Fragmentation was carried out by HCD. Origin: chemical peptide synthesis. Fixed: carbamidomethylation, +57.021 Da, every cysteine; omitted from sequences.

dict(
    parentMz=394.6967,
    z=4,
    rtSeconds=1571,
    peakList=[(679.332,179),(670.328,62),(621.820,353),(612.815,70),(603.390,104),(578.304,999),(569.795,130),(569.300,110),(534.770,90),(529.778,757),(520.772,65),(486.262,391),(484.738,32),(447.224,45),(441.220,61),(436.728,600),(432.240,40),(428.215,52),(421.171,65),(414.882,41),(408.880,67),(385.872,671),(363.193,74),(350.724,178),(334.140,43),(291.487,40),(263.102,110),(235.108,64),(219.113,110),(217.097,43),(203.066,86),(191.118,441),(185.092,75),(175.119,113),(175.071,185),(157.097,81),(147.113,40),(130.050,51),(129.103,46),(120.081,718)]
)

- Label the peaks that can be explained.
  {"175.119": "y1+", "441.220": "y3+", "363.193": "y5++", "436.728": "y6++", "291.487": "y6+++", "486.262": "y7++", "529.778": "y8++", "578.304": "y9++", "385.872": "y9+++", "621.820": "y10++", "414.882": "y10+++", "679.332": "y11++", "219.113": "b2+", "334.140": "b3+", "421.171": "b4+", "428.215": "y6-NH3++", "520.772": "y8-H2O++", "569.300": "y9-H2O++", "569.795": "y9-NH3++", "612.815": "y10-H2O++", "670.328": "y11-H2O++", "191.118": "a2+", "157.097": "SP-CO internal", "175.071": "DS-CO internal", "185.092": "SP internal", "203.066": "DS internal", "235.108": "FD-CO internal", "263.102": "FD internal", "120.081": "imm(F)"}

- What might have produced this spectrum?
  AFDSPSVFQRHER [99%]

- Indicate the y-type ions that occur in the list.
  y1, y3, y5, y6, y7, y8, y9, y10 and y11.

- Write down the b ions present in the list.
  b2, b3 and b4.

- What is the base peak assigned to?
  For m/z 578.304, the assignment is y9++: the last 9 residues (PSVFQRHER), charge 2+.

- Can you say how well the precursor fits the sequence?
  That is an error of -0.8 ppm, since the calculated m/z is 394.6970.